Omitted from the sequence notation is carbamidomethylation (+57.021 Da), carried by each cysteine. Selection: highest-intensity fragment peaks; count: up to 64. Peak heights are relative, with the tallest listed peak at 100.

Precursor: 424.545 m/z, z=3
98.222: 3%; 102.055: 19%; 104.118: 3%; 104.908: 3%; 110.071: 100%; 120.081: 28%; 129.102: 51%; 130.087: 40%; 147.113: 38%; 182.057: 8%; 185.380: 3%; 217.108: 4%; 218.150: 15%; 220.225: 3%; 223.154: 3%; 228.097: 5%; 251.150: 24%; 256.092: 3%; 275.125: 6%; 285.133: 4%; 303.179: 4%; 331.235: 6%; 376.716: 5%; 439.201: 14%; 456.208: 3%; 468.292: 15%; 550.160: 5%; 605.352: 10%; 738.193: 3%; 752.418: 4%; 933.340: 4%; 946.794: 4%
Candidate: M[+15.9949]GSEVFHHLAK
P(correct): 0.99
Calculated monoisotopic mass: 1270.6128 Da
Matched intensity: 87%
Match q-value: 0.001
Neutral mass: 1270.613 Da
Stretches of unproven order: M1-V5
Peak labels:
ion	m/z
imm E	102.055
imm H	110.071
imm F	120.081
y(1)-H2O	129.102
y(1)-NH3	130.087
y(1)	147.113
y(2)	218.150
int. HL-CO	223.154
b(3)-CH4SO	228.097
int. HL	251.150
int. HH	275.125
int. FH	285.133
y(5)^2+	303.179
y(3)	331.235
y(6)^2+	376.716
b(5)-CH4SO	456.208
y(4)	468.292
y(5)	605.352
y(6)	752.418

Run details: The sample was digested using trypsin.